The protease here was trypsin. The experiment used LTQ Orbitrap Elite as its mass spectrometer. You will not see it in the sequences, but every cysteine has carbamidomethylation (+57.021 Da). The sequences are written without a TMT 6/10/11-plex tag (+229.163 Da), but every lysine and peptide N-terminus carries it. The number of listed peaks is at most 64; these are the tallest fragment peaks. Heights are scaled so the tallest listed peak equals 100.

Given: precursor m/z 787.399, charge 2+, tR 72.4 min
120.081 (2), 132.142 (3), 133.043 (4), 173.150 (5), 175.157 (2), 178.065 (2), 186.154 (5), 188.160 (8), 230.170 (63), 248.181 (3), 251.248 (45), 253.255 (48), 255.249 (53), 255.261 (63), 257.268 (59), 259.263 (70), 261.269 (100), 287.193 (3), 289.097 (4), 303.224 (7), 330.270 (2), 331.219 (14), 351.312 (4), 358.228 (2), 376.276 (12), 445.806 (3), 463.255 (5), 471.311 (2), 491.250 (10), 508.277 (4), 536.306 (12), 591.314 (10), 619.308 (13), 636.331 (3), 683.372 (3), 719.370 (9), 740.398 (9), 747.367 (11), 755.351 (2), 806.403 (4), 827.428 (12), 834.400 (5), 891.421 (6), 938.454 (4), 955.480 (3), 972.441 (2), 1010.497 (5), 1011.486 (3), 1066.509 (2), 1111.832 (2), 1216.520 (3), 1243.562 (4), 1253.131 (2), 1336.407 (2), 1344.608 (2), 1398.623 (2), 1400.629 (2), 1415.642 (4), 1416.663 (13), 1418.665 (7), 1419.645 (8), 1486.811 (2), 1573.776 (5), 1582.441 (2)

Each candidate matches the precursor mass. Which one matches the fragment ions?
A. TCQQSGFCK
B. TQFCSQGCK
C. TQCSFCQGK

The peptide is TCQQSGFCK (A).

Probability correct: 99%
Peak annotations: 120.08 (imm(F)), 133.04 (imm(C(cam))), 230.17 (tag ion), 303.22 (a1), 331.22 (b1), 376.28 (y1), 463.26 (a2), 491.25 (b2), 536.31 (y2), 591.31 (a3), 619.31 (b3), 683.37 (y3), 719.37 (a4), 740.40 (y4), 747.37 (b4), 806.40 (a5), 827.43 (y5), 834.40 (b5), 891.42 (b6), 938.45 (y6-NH3), 955.48 (y6)